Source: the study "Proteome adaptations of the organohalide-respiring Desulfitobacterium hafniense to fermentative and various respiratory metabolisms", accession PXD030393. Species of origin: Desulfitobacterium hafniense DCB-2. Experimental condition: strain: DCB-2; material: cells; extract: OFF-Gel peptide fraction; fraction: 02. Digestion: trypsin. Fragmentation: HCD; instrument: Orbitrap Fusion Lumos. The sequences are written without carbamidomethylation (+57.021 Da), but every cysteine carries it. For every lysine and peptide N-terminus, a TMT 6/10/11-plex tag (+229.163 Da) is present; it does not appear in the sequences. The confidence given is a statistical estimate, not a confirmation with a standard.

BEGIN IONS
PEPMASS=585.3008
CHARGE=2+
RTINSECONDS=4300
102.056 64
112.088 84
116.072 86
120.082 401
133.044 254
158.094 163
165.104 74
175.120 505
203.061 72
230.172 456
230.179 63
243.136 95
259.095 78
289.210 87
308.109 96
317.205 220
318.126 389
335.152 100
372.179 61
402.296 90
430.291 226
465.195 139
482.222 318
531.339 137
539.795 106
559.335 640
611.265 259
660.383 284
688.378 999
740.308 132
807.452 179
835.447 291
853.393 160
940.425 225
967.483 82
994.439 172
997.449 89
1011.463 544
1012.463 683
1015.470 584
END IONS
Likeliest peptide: SLEEFCR
ID confidence: 0.99
Formula: C47[13C]4H81N12[15N]O16S | Precursor error: +10.3 ppm | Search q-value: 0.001 | From protein: Carbamoyl phosphate synthase small chain (carA, B8FT11) | Position in protein: 100-106
Interpreted peaks:
mz,ion
175.120,y1
335.152,y2
482.222,y3
611.265,y4
740.308,y5
853.393,y6
317.205,b1
430.291,b2
559.335,b3
688.378,b4
835.447,b5
158.094,y1-17
318.126,y2-17
465.195,y3-17
289.210,a1
402.296,a2
531.339,a3
660.383,a4
807.452,a5
243.136,internal-LE
259.095,internal-EE
308.109,internal-FC
372.179,internal-LEE
102.056,imm E
112.088,imm R-17
120.082,imm F
133.044,imm C(cam)
230.172,whole tag